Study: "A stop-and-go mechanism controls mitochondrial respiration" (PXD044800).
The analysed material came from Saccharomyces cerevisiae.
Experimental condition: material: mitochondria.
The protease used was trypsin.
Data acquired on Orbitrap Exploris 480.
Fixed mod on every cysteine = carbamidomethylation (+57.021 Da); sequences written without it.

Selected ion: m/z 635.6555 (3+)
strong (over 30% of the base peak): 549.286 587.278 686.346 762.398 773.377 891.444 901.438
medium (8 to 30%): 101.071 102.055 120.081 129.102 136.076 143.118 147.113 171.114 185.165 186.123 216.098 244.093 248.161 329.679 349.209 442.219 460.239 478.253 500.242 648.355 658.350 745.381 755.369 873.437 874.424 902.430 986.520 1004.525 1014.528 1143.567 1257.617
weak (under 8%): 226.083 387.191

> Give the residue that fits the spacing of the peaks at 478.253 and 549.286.
Spacing 71.033 -> alanine (A), residue mass 71.037.

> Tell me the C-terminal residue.
K (lysine).

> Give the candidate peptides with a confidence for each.
  DRIDSVSQLQ(deam)NVAETTK - 99%

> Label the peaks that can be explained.
m/z 101.071: imm(Q)
m/z 102.055: imm(E)
m/z 129.102: y1-H2O
m/z 143.118: internal-VA-CO
m/z 147.113: y1
m/z 171.114: internal-VA
m/z 216.098: internal-SQ
m/z 244.093: internal-Q(deam)N
m/z 248.161: y2
m/z 349.209: y3
m/z 387.191: b7(2+)
m/z 442.219: b8-H2O(2+)
m/z 460.239: y4-H2O
m/z 478.253: y4
m/z 500.242: b4
m/z 549.286: y5
m/z 587.278: b5
m/z 648.355: y6
m/z 658.350: a6
m/z 686.346: b6
m/z 745.381: y7-NH3
m/z 755.369: b7-H2O
m/z 762.398: y7
m/z 773.377: b7
m/z 873.437: y8-H2O
m/z 874.424: y8-NH3
m/z 891.444: y8
m/z 901.438: b8
m/z 986.520: y9-H2O
m/z 1004.525: y9
m/z 1014.528: b9
m/z 1143.567: b10
m/z 1257.617: b11

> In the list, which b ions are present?
b4, b5, b6, b7, b8, b9, b10 and b11.

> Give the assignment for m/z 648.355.
The signal at m/z 648.355 is annotated y6: the last 6 residues (VAETTK), charge 1+.

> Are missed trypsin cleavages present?
1, namely after R2.

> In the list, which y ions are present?
y1, y2, y3, y4, y5, y6, y7, y8 and y9.